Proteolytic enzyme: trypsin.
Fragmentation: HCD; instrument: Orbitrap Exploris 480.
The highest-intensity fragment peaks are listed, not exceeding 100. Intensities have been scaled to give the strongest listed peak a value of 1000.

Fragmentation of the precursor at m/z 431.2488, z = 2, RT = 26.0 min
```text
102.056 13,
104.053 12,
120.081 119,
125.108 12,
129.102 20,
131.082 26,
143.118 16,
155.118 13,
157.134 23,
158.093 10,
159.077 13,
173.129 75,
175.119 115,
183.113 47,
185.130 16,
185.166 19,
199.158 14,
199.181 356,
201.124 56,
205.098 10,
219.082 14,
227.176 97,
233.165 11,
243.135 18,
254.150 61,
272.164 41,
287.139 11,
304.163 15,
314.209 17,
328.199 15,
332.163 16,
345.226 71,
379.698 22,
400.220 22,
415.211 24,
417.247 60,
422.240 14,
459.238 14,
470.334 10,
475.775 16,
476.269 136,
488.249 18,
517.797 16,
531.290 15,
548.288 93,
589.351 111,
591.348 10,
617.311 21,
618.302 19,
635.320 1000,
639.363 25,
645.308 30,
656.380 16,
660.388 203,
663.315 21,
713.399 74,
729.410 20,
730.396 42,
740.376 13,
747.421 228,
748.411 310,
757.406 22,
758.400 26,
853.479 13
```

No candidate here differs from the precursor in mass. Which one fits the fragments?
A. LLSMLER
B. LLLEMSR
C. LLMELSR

A, i.e. LLSMLER.

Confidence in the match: firm
Labelled peaks:
- imm(E), 102.06
- imm(M), 104.05
- y1-NH3, 158.09
- internal LS-CO, 173.13
- y1, 175.12
- internal LS-H2O, 183.11
- a2, 199.18
- internal LS, 201.12
- internal SM, 219.08
- b2, 227.18
- internal LE, 243.14
- y2-NH3, 287.14
- y2, 304.16
- b3, 314.21
- internal LSM, 332.16
- y3-NH3, 400.22
- y3, 417.25
- prec-H2O++, 422.24
- y4, 548.29
- y5-H2O, 617.31
- y5, 635.32
- y6-H2O, 730.40
- y6, 748.41